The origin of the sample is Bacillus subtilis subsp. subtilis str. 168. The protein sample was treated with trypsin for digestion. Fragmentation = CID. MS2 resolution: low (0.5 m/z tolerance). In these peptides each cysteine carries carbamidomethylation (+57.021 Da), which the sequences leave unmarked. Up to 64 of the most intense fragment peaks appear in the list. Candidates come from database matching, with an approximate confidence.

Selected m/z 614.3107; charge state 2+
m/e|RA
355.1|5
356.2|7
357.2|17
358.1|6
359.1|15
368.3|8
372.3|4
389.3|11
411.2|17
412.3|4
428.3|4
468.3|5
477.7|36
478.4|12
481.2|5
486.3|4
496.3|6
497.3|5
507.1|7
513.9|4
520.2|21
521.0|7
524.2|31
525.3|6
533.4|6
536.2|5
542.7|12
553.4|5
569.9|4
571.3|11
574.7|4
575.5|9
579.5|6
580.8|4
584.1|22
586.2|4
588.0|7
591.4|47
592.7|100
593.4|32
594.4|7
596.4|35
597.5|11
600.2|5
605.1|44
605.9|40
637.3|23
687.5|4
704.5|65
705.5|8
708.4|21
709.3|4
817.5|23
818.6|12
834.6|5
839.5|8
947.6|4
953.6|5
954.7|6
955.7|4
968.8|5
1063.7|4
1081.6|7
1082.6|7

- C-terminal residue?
  Residue: lysine (K).

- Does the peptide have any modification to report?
  Yes, the peptide bears carbamylation on the N-terminus.

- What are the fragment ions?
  {"y3": 389.3, "y4": 520.2, "y5": 591.4, "y6": 704.5, "y7": 817.5, "y8": 954.7, "b3": 411.2, "b4": 524.2, "b5": 637.3, "b6": 708.4, "b7": 839.5, "b8": 953.6, "b9": 1081.6, "y3-NH3": 372.3, "y6-NH3": 687.5, "a4": 496.3, "parent-H2O++": 605.1, "b3 iso1": 412.3, "y4 iso1": 521.0, "b4 iso1": 525.3, "y6 iso1": 705.5, "b6 iso1": 709.3, "y7 iso1": 818.6, "y8 iso1": 955.7}

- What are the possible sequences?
  (+43.01)-TEHLLAMNQK
Match probability: 85%
Lower-ranked matches: something else (15%)